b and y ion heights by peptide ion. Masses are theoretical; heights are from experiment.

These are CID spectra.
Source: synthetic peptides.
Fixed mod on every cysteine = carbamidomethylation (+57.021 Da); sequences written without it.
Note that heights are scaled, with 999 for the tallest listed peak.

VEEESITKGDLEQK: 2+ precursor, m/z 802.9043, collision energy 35
229.118 [20] b2
275.171 [70] y2
358.161 [50] b3
404.214 [20] y3
409.224 [10] y7 2+
459.748 [30] y8 2+
487.203 [50] b4
516.290 [20] y9 2+
517.298 [360] y4
559.806 [100] y10 2+
574.235 [30] b5
624.328 [140] y11 2+
632.325 [50] y5
665.822 [20] b12 2+
687.320 [60] b6
689.346 [999] y6
729.852 [20] b13 2+
753.370 [160] y13 2+
788.367 [40] b7
817.441 [200] y7
916.462 [30] b8
918.489 [529] y8
973.484 [60] b9
1031.573 [140] y9
1088.511 [390] b10
1118.605 [270] y10
1201.595 [90] b11
1247.648 [80] y11
1330.637 [260] b12
1376.690 [50] y12
1458.696 [100] b13

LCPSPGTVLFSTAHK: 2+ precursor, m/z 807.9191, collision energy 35
274.122 [60] b2
451.758 [10] y8 2+
458.207 [20] b4
543.289 [30] y5
579.319 [180] y11 2+
622.835 [30] y12 2+
671.362 [999] y13 2+
690.357 [40] y6
734.866 [10] b14 2+
751.377 [80] y14 2+
902.509 [10] y8
925.481 [20] b9
1060.579 [20] y10
1072.550 [20] b10
1157.631 [170] y11
1159.582 [10] b11
1244.663 [40] y12
1341.716 [330] y13
1468.725 [10] b14

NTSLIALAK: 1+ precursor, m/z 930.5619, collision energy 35
331.234 [285] y3
402.271 [938] y4
416.214 [163] b4
515.355 [510] y5
529.298 [285] b5
600.335 [999] b6
628.439 [224] y6
713.419 [775] b7
715.471 [387] y7
784.456 [673] b8
816.519 [184] y8